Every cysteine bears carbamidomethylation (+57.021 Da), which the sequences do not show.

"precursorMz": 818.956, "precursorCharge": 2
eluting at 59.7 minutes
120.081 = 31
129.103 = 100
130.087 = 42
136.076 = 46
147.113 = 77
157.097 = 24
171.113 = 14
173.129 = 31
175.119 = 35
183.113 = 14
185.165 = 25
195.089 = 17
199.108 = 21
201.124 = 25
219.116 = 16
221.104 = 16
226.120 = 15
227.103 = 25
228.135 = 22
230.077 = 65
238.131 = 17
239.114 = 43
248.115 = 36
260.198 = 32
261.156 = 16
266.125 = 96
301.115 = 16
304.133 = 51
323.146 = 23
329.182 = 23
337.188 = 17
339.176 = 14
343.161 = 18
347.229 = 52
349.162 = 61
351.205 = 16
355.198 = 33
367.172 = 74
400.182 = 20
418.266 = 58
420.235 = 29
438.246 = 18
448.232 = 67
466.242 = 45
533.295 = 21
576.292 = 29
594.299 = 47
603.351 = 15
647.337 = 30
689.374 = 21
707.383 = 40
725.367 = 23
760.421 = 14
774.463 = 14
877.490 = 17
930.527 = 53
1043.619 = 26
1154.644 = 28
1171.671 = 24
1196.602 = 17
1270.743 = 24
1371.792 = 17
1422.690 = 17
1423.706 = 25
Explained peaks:
y1-H2O 129.10
y1-NH3 130.09
y1 147.11
int IG 171.11
int TV-CO 173.13
int TV-H2O 183.11
int GH 195.09
int TV 201.12
int HT-H2O 221.10
int VQ 228.14
int ND 230.08
a3 238.13
int HT 239.11
b3-H2O 248.12
y2 260.20
b3 266.13
int NDA 301.12
int TVQ 329.18
a4 339.18
int LND 343.16
y3 347.23
b4-H2O 349.16
b4 367.17
int GLND 400.18
y4 418.27
a5 438.25
b5-H2O 448.23
b5 466.24
y5 533.30
b6-H2O 576.29
b6 594.30
y6 647.34
b7-H2O 689.37
b7 707.38
y7 760.42
b9 877.49
y9 930.53
y10 1043.62
y11-NH3 1154.64
y11 1171.67
y12 1270.74
y13 1371.79
Leading candidate: AGHTVQIIGLNDASLK (99%)
Modified residues: none; Matched intensity: 74%; Bond coverage: 12 of 15; Organism: Treponema denticola; Residues whose order the peaks leave open: A1-H3, I8-G9

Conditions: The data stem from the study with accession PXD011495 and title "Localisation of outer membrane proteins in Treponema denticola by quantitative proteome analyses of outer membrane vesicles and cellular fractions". Organism: Treponema denticola ATCC 35405. The sample: strain: ATCC 35405. The proteins were cleaved with trypsin. Which instrument and fragmentation? Q Exactive and HCD.